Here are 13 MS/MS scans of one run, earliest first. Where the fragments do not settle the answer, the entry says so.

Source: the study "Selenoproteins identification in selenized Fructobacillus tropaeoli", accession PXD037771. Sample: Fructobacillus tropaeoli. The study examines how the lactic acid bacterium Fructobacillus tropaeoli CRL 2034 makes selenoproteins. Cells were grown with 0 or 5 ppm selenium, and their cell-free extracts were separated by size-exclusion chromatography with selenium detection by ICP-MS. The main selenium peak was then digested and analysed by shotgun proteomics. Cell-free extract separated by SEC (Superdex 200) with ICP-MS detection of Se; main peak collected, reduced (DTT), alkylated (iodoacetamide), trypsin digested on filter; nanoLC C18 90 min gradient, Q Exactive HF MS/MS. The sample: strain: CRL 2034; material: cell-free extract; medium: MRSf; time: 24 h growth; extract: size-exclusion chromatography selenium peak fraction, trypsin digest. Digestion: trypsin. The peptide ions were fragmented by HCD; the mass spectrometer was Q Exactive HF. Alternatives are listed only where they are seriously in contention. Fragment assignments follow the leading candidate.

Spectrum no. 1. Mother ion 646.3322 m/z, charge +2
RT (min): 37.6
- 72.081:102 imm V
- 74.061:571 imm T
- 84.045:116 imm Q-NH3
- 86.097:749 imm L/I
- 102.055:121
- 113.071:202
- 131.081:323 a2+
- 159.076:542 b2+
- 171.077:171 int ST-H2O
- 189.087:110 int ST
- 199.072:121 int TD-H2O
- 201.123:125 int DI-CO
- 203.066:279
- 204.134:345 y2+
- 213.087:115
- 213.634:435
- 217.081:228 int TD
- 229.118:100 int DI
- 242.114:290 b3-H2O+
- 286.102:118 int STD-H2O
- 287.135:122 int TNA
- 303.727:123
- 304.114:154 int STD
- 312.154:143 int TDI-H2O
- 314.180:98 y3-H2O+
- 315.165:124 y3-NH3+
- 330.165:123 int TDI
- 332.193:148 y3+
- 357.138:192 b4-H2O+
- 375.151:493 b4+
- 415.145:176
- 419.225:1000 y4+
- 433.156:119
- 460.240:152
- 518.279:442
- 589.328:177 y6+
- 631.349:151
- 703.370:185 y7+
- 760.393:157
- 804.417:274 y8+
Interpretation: ASTDITNAVSQGK
P(correct): 90%

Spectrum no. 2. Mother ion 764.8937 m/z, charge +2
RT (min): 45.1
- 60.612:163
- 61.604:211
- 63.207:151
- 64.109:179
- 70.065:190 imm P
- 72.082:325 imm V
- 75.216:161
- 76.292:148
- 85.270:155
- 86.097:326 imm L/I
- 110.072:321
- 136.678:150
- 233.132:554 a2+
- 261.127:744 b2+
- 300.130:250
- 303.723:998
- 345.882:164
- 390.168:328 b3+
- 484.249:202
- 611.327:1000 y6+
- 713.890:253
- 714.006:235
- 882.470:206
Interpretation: M(+15.99)LEGTIASVPPQGGR
P(correct): 60%

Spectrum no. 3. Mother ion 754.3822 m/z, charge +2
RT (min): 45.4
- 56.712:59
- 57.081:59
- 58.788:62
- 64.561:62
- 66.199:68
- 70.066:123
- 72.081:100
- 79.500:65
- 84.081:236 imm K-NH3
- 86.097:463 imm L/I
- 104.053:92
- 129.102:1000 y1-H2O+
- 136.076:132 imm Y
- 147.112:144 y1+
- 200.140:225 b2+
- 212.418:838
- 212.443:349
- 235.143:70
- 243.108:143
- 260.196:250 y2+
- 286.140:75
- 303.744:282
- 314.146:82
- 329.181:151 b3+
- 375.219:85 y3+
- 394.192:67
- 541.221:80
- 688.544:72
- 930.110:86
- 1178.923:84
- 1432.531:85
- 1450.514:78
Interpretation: AKEEEQAYLADLK
P(correct): 90%

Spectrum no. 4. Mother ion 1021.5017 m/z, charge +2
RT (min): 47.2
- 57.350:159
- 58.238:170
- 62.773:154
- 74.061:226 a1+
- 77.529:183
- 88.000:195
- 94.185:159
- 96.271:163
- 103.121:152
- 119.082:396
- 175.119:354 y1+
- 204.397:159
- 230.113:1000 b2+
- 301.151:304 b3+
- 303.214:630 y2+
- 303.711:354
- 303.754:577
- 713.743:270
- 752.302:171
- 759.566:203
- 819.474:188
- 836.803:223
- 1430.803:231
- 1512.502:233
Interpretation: TQATDGYNALQLGYQDKR
P(correct): 60%

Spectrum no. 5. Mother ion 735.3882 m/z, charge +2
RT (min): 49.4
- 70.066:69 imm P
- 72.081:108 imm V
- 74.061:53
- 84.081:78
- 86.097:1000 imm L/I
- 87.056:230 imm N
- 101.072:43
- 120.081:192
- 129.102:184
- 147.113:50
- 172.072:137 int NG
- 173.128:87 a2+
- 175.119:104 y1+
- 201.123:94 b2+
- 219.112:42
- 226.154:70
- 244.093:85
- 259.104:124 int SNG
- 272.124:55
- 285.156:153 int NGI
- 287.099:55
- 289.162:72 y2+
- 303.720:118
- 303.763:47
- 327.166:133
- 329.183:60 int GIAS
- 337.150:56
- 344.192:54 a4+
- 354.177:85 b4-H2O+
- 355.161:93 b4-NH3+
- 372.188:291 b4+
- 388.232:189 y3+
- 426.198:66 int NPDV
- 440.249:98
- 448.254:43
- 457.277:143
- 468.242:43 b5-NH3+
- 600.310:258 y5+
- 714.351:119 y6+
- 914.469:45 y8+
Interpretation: LSNGIASLNPDVNR
P(correct): 99%

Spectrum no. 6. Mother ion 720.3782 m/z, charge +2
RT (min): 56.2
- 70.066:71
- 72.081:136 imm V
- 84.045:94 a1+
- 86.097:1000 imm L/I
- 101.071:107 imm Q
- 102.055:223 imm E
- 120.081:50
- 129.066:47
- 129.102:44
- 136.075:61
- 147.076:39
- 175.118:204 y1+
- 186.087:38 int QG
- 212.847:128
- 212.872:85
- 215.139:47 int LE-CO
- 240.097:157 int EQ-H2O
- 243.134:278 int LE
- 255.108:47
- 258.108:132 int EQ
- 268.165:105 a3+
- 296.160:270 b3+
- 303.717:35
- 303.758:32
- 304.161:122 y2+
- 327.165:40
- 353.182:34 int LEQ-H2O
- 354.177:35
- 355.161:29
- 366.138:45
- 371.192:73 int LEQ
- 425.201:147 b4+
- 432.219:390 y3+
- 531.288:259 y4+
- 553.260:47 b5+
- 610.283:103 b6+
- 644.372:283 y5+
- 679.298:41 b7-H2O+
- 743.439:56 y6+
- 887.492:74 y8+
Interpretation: (-17.03)-QALEQGSVLVQER
P(correct): 99%

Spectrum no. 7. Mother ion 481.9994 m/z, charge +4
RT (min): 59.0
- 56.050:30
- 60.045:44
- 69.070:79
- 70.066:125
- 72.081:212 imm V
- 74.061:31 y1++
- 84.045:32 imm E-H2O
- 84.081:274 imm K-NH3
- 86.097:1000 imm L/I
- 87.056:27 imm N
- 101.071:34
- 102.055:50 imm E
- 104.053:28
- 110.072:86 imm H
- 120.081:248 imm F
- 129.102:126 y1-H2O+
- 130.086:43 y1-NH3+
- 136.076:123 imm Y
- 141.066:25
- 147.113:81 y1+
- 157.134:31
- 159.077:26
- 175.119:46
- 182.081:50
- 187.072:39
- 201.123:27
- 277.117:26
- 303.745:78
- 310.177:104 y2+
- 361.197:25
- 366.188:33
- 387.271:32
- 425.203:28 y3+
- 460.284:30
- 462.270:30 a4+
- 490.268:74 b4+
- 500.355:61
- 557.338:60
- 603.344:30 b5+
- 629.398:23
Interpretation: KVDFIAANHIEYVDYK
P(correct): 90%

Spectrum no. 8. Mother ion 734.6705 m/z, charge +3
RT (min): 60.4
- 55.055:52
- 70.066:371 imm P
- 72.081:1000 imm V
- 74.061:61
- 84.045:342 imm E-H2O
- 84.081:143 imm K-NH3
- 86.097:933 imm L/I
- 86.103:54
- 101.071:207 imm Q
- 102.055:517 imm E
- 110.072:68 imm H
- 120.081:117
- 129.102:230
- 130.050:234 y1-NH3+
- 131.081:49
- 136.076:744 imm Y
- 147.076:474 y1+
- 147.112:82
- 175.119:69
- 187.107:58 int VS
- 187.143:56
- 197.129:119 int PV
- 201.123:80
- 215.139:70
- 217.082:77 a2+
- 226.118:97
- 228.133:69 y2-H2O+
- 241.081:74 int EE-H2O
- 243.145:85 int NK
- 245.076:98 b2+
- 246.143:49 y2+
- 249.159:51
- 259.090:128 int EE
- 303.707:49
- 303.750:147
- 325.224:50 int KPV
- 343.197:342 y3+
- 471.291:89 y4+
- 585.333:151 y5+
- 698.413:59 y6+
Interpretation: DEVSHWDDVEEYLNKPVQ
P(correct): 90%

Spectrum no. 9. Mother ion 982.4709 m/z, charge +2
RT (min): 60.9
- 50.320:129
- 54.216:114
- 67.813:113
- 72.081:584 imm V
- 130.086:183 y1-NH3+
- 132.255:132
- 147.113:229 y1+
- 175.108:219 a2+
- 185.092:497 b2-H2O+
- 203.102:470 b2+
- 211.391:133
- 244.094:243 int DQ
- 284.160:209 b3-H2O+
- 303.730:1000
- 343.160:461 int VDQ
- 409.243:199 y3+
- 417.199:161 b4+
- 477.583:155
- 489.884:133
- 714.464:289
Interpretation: TTVDQVYTSAMATADYVK
P(correct): 60%

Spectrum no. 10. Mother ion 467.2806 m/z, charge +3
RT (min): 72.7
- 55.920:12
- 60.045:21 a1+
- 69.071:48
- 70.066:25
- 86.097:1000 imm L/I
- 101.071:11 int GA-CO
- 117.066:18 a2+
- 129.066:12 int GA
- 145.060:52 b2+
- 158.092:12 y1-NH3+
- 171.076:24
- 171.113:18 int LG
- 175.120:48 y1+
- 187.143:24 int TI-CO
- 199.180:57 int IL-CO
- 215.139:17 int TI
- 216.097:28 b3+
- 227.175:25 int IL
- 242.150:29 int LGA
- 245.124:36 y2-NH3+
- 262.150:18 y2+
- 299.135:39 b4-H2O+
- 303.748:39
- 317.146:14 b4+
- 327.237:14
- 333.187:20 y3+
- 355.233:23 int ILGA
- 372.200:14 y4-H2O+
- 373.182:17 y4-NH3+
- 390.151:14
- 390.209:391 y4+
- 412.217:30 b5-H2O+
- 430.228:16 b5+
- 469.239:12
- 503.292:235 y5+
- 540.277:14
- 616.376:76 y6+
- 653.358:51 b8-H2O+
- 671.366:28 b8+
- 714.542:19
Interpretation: SGATILGAIILGASR
P(correct): 99%

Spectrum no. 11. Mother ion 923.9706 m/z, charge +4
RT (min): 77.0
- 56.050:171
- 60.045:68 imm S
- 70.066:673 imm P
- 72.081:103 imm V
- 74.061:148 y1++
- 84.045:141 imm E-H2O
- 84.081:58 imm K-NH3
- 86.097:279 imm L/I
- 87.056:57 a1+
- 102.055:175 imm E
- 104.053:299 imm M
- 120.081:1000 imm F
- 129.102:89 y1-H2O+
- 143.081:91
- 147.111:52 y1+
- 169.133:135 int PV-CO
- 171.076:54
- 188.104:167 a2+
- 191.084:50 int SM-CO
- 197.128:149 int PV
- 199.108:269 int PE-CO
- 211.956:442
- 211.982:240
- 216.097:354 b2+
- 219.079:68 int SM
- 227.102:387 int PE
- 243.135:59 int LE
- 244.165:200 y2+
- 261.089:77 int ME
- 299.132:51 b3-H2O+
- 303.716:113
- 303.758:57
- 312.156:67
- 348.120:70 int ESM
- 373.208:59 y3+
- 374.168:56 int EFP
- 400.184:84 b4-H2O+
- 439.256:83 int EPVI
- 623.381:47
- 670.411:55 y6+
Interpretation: NTTTGDSLTAVDHPLVLESMEFPEPVIELAIEPK
P(correct): 60%

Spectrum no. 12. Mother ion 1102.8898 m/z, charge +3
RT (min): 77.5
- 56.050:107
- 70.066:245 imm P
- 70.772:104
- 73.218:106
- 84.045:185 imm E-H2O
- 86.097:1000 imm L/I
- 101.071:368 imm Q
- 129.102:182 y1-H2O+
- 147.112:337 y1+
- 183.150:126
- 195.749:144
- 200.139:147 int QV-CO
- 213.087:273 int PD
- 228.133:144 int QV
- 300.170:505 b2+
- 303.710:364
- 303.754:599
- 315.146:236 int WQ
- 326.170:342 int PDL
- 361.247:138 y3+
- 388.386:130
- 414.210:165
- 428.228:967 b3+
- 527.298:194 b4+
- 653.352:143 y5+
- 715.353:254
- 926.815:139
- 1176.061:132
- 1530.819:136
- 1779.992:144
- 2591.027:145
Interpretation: IWQVPLAASAASAPDLLTTESMDLGDYETLK
P(correct): 60%

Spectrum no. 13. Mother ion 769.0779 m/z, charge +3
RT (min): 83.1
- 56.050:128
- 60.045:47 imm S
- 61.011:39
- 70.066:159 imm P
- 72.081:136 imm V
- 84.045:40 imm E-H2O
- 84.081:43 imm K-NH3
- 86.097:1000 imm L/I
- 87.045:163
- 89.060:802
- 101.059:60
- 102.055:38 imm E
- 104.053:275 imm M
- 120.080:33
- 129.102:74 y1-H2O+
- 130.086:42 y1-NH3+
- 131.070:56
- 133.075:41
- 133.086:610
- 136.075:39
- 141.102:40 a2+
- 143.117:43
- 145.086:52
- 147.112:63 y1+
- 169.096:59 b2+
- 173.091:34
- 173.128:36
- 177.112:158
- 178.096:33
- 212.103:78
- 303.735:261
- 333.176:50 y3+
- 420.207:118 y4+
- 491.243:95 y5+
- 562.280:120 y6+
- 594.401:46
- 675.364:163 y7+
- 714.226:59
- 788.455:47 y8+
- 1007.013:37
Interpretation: APVTTIVMGLAASM(+15.99)GTIIAASGEK
P(correct): 65%
Other possibilities: APVTTIVM(+15.99)GLAASMGTIIAASGEK (20%)
The peaks do not settle the modification site.